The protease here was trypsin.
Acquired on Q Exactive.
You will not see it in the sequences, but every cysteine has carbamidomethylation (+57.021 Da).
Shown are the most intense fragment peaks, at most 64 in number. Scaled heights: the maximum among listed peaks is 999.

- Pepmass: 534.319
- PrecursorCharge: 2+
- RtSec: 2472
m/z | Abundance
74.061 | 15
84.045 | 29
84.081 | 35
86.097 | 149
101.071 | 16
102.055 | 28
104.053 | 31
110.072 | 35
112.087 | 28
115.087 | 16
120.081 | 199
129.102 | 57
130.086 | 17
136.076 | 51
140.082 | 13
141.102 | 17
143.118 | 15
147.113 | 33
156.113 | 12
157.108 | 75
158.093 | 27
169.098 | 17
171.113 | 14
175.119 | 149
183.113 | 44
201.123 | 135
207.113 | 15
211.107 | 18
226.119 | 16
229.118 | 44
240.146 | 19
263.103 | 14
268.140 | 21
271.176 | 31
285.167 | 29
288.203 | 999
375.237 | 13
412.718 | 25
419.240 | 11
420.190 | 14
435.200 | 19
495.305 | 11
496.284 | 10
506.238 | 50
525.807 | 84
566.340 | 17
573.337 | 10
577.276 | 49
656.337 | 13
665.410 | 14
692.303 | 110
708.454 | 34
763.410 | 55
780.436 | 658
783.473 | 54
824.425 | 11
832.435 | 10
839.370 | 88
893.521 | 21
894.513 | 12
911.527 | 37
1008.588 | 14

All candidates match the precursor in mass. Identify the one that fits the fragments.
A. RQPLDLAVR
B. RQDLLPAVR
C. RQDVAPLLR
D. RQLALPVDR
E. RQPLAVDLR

Best fit: E
In terms of matched b and y ions, the counts are 7 for A, 5 for B, 7 for C, 5 for D and 11 for E.

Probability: 99%
Ions assigned:
mz,ion
84.045,immonium Q-17
86.097,immonium L/I
101.071,immonium Q
112.087,immonium R-17
143.118,internal AV-28
157.108,y1-18
158.093,y1-17
171.113,internal AV
175.119,y1
201.123,internal DL-28
226.119,internal QP
229.118,internal DL
268.140,b2-17
271.176,y2-17
285.167,b2
288.203,y2
495.305,b4
525.807,p-17^2
566.340,b5
573.337,y5
665.410,b6
763.410,b7-17
780.436,b7
783.473,y7
893.521,b8
911.527,y8